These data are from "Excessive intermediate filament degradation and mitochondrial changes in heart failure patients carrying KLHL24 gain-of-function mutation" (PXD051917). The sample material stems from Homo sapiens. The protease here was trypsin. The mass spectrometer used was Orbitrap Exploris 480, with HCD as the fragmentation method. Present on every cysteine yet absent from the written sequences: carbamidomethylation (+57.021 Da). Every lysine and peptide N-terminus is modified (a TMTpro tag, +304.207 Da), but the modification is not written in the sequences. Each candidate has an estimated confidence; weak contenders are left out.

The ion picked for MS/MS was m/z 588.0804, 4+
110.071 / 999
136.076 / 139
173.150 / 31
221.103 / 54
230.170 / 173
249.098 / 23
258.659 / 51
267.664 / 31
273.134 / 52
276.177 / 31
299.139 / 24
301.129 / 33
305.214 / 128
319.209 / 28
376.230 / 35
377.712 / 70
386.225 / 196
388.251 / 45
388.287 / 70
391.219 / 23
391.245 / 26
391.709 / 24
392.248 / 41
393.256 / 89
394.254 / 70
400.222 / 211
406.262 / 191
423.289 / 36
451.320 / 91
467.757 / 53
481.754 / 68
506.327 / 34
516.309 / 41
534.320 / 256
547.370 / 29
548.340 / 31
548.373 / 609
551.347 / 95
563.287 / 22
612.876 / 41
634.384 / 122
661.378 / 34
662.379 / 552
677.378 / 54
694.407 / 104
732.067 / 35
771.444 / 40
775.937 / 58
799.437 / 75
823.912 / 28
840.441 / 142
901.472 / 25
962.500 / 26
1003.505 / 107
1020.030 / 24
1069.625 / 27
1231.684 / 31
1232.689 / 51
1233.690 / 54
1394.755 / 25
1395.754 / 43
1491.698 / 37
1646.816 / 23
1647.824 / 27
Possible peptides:
* TQQHYYEKDPK (confidence 99%)
Chemical formula: C88[13C]21H168N20[15N]6O30; Bonds covered: 8 of 10; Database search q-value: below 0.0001; Stretches of unproven order: E7-D9
Fragment ions:
110.071 / 999 (imm H)
136.076 / 139 (imm Y)
173.150 / 31 (unassigned)
221.103 / 54 (unassigned)
230.170 / 173 (unassigned)
249.098 / 23 (unassigned)
258.659 / 51 (unassigned)
267.664 / 31 (unassigned)
273.134 / 52 (int HY-CO)
276.177 / 31 (unassigned)
299.139 / 24 (unassigned)
301.129 / 33 (int HY)
305.214 / 128 (cleaved tag)
319.209 / 28 (unassigned)
376.230 / 35 (unassigned)
377.712 / 70 (unassigned)
386.225 / 196 (unassigned)
388.251 / 45 (unassigned)
388.287 / 70 (unassigned)
391.219 / 23 (b4-H2O++)
391.245 / 26 (unassigned)
391.709 / 24 (b4-NH3++)
392.248 / 41 (unassigned)
393.256 / 89 (unassigned)
394.254 / 70 (unassigned)
400.222 / 211 (b4++)
406.262 / 191 (b1)
423.289 / 36 (unassigned)
451.320 / 91 (y1)
467.757 / 53 (unassigned)
481.754 / 68 (b5++)
506.327 / 34 (a2)
516.309 / 41 (b2-H2O)
534.320 / 256 (b2)
547.370 / 29 (unassigned)
548.340 / 31 (int KD)
548.373 / 609 (y2)
551.347 / 95 (unassigned)
563.287 / 22 (b6++)
612.876 / 41 (y5++)
634.384 / 122 (a3)
661.378 / 34 (unassigned)
662.379 / 552 (b3)
677.378 / 54 (int EKD)
694.407 / 104 (y6++)
732.067 / 35 (unassigned)
771.444 / 40 (a4)
775.937 / 58 (y7++)
799.437 / 75 (b4)
823.912 / 28 (unassigned)
840.441 / 142 (int YEKD)
901.472 / 25 (b9++)
962.500 / 26 (b5)
1003.505 / 107 (unassigned)
1020.030 / 24 (unassigned)
1069.625 / 27 (unassigned)
1231.684 / 31 (unassigned)
1232.689 / 51 (unassigned)
1233.690 / 54 (unassigned)
1394.755 / 25 (unassigned)
1395.754 / 43 (unassigned)
1491.698 / 37 (unassigned)
1646.816 / 23 (unassigned)
1647.824 / 27 (unassigned)